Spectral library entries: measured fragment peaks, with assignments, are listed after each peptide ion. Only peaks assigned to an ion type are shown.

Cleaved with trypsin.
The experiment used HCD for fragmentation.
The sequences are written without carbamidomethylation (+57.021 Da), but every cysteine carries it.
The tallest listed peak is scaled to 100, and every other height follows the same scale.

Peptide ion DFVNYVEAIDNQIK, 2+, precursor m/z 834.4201
214.119,21.8 int(VN)
235.108,100.0 a2
243.109,8.8 int(NQ)
250.120,11.9 int(NY-CO)
260.195,6.8 y2
263.103,69.2 b2
263.138,7.4 int(YV)
278.114,14.1 int(NY)
362.172,24.6 b3
377.184,20.8 int(VNY)
476.214,14.4 b4
502.299,24.1 y4
617.325,24.9 y5
639.278,19.0 b5
730.409,17.5 y6
801.451,27.0 y7
912.484,12.6 y8-H2O
913.475,10.2 y8-NH3
930.487,60.5 y8
1029.561,50.1 y9
1192.617,32.1 y10
1306.649,23.2 y11
Confidence: firm, 99%

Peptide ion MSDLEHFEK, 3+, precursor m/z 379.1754
120.081,55.2 immonium F
129.103,100.0 y1-H2O
130.086,45.3 y1-NH3
147.113,60.6 y1
276.155,26.9 y2
396.169,24.6 int(EHF-H2O)
401.710,56.5 y6++
414.181,25.6 int(EHF)
423.224,51.9 y3
459.223,22.5 y7++
502.736,41.1 y8++
560.285,50.0 y4
671.324,25.2 y5-H2O
689.327,55.2 y5
802.416,43.7 y6
Confidence: firm, 99%